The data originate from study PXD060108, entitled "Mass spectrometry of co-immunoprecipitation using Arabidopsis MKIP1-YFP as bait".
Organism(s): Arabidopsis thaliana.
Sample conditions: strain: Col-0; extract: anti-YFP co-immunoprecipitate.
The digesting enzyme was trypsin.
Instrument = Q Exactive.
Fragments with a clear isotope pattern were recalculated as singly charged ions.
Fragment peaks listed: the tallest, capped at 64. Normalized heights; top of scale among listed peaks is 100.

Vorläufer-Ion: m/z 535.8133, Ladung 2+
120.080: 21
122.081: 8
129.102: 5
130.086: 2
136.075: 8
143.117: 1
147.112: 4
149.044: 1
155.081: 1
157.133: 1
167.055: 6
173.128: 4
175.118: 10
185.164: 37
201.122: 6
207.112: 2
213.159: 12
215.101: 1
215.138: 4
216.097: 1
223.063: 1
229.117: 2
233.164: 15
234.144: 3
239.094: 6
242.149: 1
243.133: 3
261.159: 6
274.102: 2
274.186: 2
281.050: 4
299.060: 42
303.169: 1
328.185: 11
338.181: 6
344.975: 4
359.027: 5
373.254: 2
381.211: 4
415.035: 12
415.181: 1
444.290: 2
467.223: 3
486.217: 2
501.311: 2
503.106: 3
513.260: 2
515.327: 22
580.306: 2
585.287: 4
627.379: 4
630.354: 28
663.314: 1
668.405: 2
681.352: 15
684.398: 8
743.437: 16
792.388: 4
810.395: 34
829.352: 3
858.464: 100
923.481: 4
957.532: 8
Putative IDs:
1) LVDIDAAVVR (99%)
Chemical formula: C47H83N13O15
Calculated monoisotopic mass: 1069.6132 Da
Explained intensity: 49%
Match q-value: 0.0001
Order not fixed by the main ion series: none
Peaks accounted for:
ion	m/z
y1 +R	175.118
y2 +V	274.186
y3 +V	373.254
y4 +A	444.290
y5 +A	515.327
y6 +D	630.354
y7 +I	743.437
y8 +D	858.464
y9 +V	957.532
b2 +LV	213.159
b3 +D	328.185
a2	185.164
int(DI-CO)	201.122
int(VD)	215.101
int(DI)	229.117
int(AAV)	242.149
int(DIDA)	415.181